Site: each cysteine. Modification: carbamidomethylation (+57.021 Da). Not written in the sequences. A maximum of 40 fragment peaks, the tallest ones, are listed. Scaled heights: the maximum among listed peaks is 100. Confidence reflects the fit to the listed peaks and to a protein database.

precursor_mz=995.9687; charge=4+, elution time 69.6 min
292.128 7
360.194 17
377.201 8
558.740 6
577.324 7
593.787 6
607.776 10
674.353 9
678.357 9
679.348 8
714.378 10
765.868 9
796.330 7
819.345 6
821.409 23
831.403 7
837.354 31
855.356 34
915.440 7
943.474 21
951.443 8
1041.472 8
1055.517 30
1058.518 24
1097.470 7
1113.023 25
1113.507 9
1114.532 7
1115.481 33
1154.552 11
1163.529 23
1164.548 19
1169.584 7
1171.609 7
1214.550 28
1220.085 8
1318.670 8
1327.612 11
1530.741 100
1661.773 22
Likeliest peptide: FTYGGGGSGAPYVLSQLTGSYQQMPDFLDTQHSIETK
Match confidence: 90%
Could also be: none close
PTMs: none; Calculated mass: 3979.8574 Da; Precursor mass error: -3.0 ppm; Intensity explained: 74%; Bonds covered: 17 of 36; From protein: Conserved hypothetical cytosolic protein (CCNA_01139, A0A0H3C6K4); Position in protein: 127-163; Observed mass: 3979.846 Da
Peak identities: 377.201 = y3; 577.324 = y5; 714.378 = y6; 943.474 = y8; 1058.518 = y9; 1171.609 = y10; 1318.670 = y11; 1530.741 = y13; 765.868 = y13²⁺; 1661.773 = y14; 831.403 = y14²⁺; 1113.023 = y19²⁺; 1163.529 = y20²⁺; 1220.085 = y21²⁺; 1114.532 = y30³⁺; 855.356 = b10; 1115.481 = b12; 1214.550 = b13; 1327.612 = b14; 1041.472 = y9-NH3; 1154.552 = y10-NH3; 837.354 = b10-H2O; 1097.470 = b12-H2O; 292.128 = internal-YQ; 360.194 = internal-PYV

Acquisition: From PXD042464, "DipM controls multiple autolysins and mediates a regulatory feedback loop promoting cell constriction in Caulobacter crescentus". Sample origin: Caulobacter vibrioides. The sample: strain: NA1000 derivative; material: cells; extract: anti-FLAG co-immunoprecipitation after formaldehyde crosslinking. Protein digestion was performed with trypsin. Mass spectrometer: Q Exactive Plus. Fragmentation method: HCD.